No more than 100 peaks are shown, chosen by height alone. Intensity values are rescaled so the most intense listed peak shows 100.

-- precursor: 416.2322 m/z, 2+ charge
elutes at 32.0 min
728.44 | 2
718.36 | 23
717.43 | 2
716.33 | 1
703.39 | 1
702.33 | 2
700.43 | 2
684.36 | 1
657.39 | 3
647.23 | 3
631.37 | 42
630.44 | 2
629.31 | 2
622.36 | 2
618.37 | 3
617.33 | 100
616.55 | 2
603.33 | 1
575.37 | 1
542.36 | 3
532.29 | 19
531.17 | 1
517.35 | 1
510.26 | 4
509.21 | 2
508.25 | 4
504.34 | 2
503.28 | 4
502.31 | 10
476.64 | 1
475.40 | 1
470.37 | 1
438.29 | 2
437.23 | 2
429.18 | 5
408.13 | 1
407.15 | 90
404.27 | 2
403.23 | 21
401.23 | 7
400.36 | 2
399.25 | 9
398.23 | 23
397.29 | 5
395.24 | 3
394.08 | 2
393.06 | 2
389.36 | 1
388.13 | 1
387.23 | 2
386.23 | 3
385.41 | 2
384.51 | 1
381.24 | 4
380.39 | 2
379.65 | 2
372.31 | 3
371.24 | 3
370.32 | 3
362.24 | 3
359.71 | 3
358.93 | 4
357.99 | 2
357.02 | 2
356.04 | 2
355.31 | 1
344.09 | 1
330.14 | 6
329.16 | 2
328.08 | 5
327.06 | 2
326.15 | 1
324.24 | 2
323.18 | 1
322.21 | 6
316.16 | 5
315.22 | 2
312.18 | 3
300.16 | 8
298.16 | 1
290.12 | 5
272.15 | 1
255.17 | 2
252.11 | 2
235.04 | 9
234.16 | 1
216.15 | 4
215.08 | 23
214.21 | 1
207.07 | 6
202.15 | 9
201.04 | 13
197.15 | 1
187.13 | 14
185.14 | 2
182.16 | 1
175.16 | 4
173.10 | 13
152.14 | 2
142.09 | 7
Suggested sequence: ITDVLDR
Estimated confidence: 0.99
Modifications: none; Theoretical neutral mass: 830.4498 Da; From protein: Conditioned medium-induced protein 2 (cmi2, Q8X276); Position in protein: 146-152; Neutral mass: 830.450 Da; Order not shown by the fragments: none
Assigned peaks:
175.16	y1
187.13	a2
215.08	b2
290.12	y2
312.18	b3-H2O
330.14	b3
386.23	y3-NH3
401.23	a4
403.23	y3
404.27	y3 M+1
407.15	parent-H2O^2
429.18	b4
502.31	y4
503.28	y4 M+1
542.36	b5
617.33	y5
618.37	y5 M+1
629.31	a6
657.39	b6
718.36	y6

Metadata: Source species: Haloferax volcanii. The study characterises the small RNA s479 of the halophilic archaeon Haloferax volcanii by comparing a s479 deletion strain with the wild type. Triplicate cultures of each strain were split into cytosolic and membrane fractions, and each fraction was analysed by label-free GeLC-MS/MS to find proteins under s479 control. Conditions of this sample: strain: H66; genotype: wild type; material: cells; extract: cytosolic fraction; medium: Hv-Ca medium with uracil; time: exponential phase (OD650 0.6-0.74). The digestion used trypsin. The spectra come from LTQ Orbitrap Velos, and fragmentation was by CID. Low-resolution MS/MS; allow 0.5 m/z on fragment masses.